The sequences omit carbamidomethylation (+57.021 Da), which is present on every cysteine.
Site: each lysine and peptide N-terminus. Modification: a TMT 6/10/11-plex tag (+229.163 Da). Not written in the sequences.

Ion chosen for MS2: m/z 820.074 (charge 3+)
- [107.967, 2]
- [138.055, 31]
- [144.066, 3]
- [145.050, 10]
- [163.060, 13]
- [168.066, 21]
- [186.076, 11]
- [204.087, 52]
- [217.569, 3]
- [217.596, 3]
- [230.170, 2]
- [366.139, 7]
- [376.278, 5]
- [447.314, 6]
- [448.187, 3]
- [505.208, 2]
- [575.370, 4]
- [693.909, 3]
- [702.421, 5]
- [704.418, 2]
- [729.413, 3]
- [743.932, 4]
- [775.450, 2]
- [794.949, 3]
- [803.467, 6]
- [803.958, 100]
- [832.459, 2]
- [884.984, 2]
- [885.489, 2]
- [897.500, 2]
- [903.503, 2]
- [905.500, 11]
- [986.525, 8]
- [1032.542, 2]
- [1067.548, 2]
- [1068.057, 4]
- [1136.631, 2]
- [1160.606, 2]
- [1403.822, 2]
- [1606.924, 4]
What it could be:
- N(HexNAc2Hex4)ATLAEQAK	good
Mods: an N-glycan of composition HexNAc2Hex4 on N1 | Theoretical neutral mass: 2457.1886 Da | Intensity explained: 80% | Protein's organism: Rattus norvegicus | Measured neutral mass: 2457.200 Da | Stretches of unproven order: N1-L4
Matched peaks: 376.28 y1, 447.31 y2, 575.37 y3, 704.42 y4, 775.45 y5, 138.06 HexNAc fragment, 144.07 HexNAc fragment, 168.07 HexNAc-2H2O, 186.08 HexNAc-H2O, 204.09 HexNAc, 366.14 HexHexNAc, 702.42 Y0(2+), 803.96 Y1(2+), 905.50 Y2(2+), 986.53 Y3(2+), 1067.55 Y4(2+), 1403.82 Y0, 1606.92 Y1, 230.17 cleaved tag, 1068.06 Y4(2+) 13C

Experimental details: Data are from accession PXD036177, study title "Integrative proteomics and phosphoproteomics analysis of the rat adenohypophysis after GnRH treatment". Sample from Rattus norvegicus. Sample details: material: adenohypophysis; multiplexed conditions: negative control and GnRH (gonadorelin) treated. For digestion, trypsin was used. Setup: Q Exactive HF, HCD.